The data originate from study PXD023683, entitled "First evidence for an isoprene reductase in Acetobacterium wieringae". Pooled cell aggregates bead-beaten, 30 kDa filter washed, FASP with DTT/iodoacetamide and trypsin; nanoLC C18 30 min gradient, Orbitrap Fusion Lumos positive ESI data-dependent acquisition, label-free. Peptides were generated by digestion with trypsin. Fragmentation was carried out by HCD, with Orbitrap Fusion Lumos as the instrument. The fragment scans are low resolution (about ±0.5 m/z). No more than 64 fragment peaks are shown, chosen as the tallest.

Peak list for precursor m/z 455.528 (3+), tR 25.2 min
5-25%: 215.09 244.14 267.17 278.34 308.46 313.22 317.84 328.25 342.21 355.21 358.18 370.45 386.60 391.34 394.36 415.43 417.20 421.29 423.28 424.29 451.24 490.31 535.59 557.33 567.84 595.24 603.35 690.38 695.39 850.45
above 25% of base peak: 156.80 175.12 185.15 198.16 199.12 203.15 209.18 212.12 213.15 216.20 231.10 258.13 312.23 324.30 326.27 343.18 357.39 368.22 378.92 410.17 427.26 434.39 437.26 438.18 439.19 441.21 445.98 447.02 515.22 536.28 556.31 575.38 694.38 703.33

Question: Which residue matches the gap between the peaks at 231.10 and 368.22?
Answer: The gap comes to 137.12. The residue that fits is histidine (H), residue mass 137.06.

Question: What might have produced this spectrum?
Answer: TEHM[Oxidation]FFDEHR (prob. 99%)

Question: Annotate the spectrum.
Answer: y2++ (156.80), y1 (175.12), a2 (203.15), b2-H2O (213.15), b2 (231.10), b4++ (258.13), y2 (312.23), b3 (368.22), y3 (441.21), b4 (515.22), y4 (556.31), y4 isotope (557.33), y8++ (567.84), y5 (703.33), y6 (850.45)

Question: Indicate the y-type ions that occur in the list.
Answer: y1, y2, y3, y4, y5, y6 and y8.

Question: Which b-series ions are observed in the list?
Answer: b2, b3 and b4.